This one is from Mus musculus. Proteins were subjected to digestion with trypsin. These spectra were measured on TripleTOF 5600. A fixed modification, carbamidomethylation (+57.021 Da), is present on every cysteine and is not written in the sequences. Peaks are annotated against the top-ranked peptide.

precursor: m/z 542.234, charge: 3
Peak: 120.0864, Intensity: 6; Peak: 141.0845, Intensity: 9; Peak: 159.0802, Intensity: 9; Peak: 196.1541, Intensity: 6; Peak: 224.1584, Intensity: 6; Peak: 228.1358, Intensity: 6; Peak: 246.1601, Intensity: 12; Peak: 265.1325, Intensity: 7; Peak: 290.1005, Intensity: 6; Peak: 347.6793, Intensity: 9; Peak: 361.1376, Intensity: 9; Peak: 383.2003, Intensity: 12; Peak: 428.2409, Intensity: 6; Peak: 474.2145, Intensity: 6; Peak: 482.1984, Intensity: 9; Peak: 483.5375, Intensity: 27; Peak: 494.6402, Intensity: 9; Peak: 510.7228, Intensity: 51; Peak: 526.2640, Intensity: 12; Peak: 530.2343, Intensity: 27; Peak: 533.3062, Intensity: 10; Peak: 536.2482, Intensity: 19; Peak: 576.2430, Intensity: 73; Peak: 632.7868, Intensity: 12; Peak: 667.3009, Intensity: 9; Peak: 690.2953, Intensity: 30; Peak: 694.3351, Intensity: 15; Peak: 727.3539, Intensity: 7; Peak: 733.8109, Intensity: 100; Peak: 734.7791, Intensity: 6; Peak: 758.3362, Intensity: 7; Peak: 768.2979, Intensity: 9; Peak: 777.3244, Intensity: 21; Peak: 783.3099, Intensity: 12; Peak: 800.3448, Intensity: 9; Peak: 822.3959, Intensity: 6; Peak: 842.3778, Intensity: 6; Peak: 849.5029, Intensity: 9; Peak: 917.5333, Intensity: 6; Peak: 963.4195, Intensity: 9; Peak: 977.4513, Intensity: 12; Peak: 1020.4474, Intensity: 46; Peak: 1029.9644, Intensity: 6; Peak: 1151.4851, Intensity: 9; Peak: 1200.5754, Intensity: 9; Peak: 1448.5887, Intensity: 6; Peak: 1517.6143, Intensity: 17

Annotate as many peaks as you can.
246.1601: y2 +AR
800.3448: y6
963.4195: y7 +Y
1020.4474: y8 +G
510.7228: y8++
1151.4851: y9 +M
576.2430: y9++
632.7868: y10++ +L
690.2953: y11++ +D
733.8109: y12++ +S
777.3244: y13++ +S
159.0802: b2 +AS
361.1376: b4 +SD
474.2145: b5 +L
783.3099: y6-NH3
1448.5887: y12-H2O
290.1005: int SSD

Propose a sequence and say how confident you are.
1. ASSDLMGYCEQHAR - 0.99

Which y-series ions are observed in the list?
y2, y6, y7, y8, y9, y10, y11, y12 and y13.

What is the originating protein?
Guanine nucleotide-binding protein G(I)/G(S)/G(O) subunit gamma-7 (Gng7, Q61016), residues 31 to 44.

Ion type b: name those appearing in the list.
b2, b4 and b5.

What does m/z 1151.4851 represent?
Assignment for m/z 1151.4851: y9, i.e. the last 9 residues (MGYCEQHAR), charge 1+.